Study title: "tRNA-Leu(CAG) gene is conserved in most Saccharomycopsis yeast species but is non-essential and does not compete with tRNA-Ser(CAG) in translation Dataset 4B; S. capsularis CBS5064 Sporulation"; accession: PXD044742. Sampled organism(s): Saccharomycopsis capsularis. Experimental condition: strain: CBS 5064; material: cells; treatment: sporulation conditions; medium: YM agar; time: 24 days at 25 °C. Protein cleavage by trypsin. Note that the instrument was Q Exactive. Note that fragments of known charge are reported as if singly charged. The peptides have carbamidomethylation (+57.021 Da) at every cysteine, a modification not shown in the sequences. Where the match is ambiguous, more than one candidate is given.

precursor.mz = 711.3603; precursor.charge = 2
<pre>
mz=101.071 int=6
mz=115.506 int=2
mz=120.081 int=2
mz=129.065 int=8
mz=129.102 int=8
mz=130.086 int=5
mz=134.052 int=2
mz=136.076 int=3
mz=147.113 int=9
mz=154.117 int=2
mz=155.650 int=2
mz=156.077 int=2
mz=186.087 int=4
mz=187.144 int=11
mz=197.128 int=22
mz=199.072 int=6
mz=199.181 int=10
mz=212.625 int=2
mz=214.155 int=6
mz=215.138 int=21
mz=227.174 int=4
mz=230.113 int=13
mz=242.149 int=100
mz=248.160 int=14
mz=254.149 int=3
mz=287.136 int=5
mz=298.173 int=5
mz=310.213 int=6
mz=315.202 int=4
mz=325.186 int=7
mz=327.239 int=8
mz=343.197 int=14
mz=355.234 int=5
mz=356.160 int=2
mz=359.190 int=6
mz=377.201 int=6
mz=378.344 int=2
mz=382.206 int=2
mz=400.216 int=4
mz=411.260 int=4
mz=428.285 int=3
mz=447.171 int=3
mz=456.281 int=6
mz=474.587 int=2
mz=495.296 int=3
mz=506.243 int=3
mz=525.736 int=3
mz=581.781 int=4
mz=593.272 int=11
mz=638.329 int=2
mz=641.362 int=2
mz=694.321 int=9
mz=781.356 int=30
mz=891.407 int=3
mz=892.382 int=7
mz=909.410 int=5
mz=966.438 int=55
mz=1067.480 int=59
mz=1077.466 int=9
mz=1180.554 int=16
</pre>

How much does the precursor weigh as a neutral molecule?
In daltons, 1420.706, from (m/z − 1.00728) × 2.

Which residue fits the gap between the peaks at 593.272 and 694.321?
Gap of 101.049 observed, consistent with residue mass 101.048 for threonine (T).

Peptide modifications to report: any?
No.

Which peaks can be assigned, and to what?
147.113 (y1), 248.160 (y2), 377.201 (y3), 506.243 (y4), 593.272 (y5), 694.321 (y6), 781.356 (y7), 909.410 (y8), 966.438 (y9), 1067.480 (y10), 1180.554 (y11), 129.065 (b2), 242.149 (b3), 355.234 (b4), 456.281 (b5), 641.362 (b7), 129.102 (y1-H2O), 130.086 (y1-NH3), 359.190 (y3-H2O), 891.407 (y8-H2O), 892.382 (y8-NH3), 525.736 (y10-NH3 2+), 581.781 (y11-H2O 2+), 638.329 (y12-H2O 2+), 495.296 (b6-H2O), 101.071 (a2), 214.155 (a3), 327.239 (a4), 428.285 (a5), 186.087 (int. GQ), 187.144 (int. LT-CO), 197.128 (int. LT-H2O), 199.181 (int. IL-CO), 215.138 (int. LT), 227.174 (int. IL), 287.136 (int. TGQ), 400.216 (int. LTGQ), 447.171 (int. TSEE)

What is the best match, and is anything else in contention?
GAILTGQSTSEETK [confident]

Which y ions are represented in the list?
y1, y2, y3, y4, y5, y6, y7, y8, y9, y10 and y11.

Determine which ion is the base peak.
That's b3 at m/z 242.149, in other words the first 3 residues (GAI), charge 1+.